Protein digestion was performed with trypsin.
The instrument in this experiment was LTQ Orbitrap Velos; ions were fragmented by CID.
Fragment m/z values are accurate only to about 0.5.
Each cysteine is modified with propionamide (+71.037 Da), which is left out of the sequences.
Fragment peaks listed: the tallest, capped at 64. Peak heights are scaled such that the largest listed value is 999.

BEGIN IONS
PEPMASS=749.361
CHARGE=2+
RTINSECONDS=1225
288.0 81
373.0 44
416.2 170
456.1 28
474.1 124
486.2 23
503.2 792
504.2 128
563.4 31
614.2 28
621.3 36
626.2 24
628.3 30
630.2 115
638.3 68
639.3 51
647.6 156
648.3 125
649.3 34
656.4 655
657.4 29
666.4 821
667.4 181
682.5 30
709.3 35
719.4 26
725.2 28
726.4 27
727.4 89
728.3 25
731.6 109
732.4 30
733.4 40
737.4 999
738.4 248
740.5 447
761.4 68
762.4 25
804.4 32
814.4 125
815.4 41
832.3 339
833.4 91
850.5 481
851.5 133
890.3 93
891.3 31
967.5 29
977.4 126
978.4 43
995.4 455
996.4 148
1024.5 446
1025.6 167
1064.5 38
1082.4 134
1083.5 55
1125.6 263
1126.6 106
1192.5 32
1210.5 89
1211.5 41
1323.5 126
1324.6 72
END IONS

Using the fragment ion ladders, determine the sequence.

The precursor sits at m/z 749.361 with charge 2+, so the neutral mass is 1496.707 Da.

y-ion ladder, read starting at the C-terminus, from H2O plus a proton (19.018):
y(n) 416.2: +397.2 = residues not identified by this step
y(n) 503.2: +87.0 = S
y(n) 666.4: +163.2 = Y
y(n) 737.4: +71.0 = A
y(n) 850.5: +113.1 = L/I
y(n) 1024.5: +174.0 = C(+71.04)
y(n) 1125.6: +101.1 = T
Beyond the last y ion, up to the whole peptide (MH+): 372.1 = tentatively W + W

Here is the b series, read from the N-terminus and starting from a proton (1.007):
b(n) 373.0: +372.0 = tentatively W + W
b(n) 474.1: +101.1 = T
b(n) 761.4: +287.3 = tentatively C(+71.04) + L/I, or M + R, or T + W, order unknown
b(n) 832.3: +70.9 = A
b(n) 995.4: +163.1 = Y
b(n) 1082.4: +87.0 = S
b(n) 1210.5: +128.1 = K/Q
b(n) 1323.5: +113.0 = L/I
Interval from the last b ion to the full peptide (MH+ less H2O): 156.2 = R

These singly charged ions give only part of the sequence: {372.0}TCLAYS(K/Q)LR. Leu and Ile weigh the same, so both are written L.

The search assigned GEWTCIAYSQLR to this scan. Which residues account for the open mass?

Gap 372.0 -> GEW (372.143)
Peptide mass: 1496.708 Da (calculated).

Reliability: confident, 99%
Labelled peaks: y3 416.2; y4 503.2; y5 666.4; y6 737.4; y7 850.5; y8 1024.5; y9 1125.6; y9^2+ 563.4; y10^2+ 656.4; b3 373.0; b4 474.1; b6 761.4; b7 832.3; b8 995.4; b9 1082.4; b10 1210.5; b11 1323.5; y4-17 486.2; y6-18 719.4; b4-18 456.1; b5-18 630.2; b7-18 814.4; b8-18 977.4; b9-18 1064.5; b10-18 1192.5; a6 733.4; a7 804.4; a8 967.5; b5 or y5-18 648.3; precursor-18^2+ 740.5; y4 13C 504.2; y5 13C 667.4; y6 13C 738.4; b6 13C 762.4; b7 13C 833.4; y7 13C 851.5; b8 13C 996.4; y8 13C 1025.6; b9 13C 1083.5; y9 13C 1126.6; b10 13C 1211.5; b11 13C 1324.6